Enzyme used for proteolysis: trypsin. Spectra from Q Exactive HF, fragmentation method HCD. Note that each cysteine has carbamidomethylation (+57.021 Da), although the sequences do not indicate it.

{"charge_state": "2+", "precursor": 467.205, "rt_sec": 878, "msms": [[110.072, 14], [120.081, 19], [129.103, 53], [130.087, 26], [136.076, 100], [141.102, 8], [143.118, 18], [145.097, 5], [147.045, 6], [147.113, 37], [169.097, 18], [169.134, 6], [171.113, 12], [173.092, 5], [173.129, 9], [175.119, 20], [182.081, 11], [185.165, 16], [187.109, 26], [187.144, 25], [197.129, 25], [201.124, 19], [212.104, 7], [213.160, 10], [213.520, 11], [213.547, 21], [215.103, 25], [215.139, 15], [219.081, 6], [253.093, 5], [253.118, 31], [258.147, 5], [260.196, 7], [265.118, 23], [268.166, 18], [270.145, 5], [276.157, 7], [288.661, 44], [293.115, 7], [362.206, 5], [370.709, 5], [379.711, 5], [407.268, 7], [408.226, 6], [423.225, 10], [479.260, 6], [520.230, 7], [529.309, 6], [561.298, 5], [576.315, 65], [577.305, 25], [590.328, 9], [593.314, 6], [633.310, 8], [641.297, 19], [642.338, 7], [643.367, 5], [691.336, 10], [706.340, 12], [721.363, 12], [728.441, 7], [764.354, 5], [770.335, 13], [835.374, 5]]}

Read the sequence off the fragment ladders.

From precursor m/z 467.205 and charge 2+, the neutral mass comes to 932.395 Da.

y-ion ladder, read starting at the C-terminus, from H2O plus a proton (19.018):
y1 147.113: +128.095 = K
y2 276.157: +129.044 = E
y3 423.225: +147.068 = F
y5 641.297: +218.072 = a gap that could be A + M(+15.99), or M + S
y6 770.335: +129.038 = E
Last y ion to whole peptide (MH+): 163.07 = Y

Sequence with mass gaps: YE<gap 218.072>FEK.

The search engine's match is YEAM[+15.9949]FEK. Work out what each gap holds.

218.072 Da is AM[+15.9949], whose residues add up to 218.073.
The whole peptide comes to 932.395 Da, against 932.395 measured.

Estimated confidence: 0.99
Annotated peaks:
ion	m/z
y1	147.113
y2	276.157
y3	423.225
y5	641.297
y6	770.335
b2	293.115
y1-H2O	129.103
y1-NH3	130.087
y2-H2O	258.147
y6-CH4SO	706.340
a2	265.118
imm F	120.081
imm Y	136.076